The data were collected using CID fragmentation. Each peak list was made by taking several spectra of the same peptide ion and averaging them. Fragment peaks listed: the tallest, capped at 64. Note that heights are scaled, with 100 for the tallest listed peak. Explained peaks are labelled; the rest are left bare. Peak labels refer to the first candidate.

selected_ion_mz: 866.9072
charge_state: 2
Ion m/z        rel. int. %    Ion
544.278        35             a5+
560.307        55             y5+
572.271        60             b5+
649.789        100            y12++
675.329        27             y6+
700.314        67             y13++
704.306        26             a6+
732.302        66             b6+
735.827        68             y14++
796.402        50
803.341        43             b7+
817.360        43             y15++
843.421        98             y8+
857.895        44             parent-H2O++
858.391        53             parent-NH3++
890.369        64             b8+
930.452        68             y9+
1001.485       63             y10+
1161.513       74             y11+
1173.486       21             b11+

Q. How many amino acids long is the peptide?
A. 16 residues in total.

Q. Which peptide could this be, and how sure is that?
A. VYATHC[+57.0215]ASPADAVNTR, probability 0.99

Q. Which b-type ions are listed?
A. b5, b6, b7, b8 and b11.

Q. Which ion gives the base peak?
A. mz=649.789; ion=y12++; description=the last 12 residues (HCASPADAVNTR), charge 2+

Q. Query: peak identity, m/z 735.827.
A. Assignment for m/z 735.827: y14++, i.e. the last 14 residues (ATHCASPADAVNTR), charge 2+.

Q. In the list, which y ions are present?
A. y5, y6, y8, y9, y10, y11, y12, y13, y14 and y15.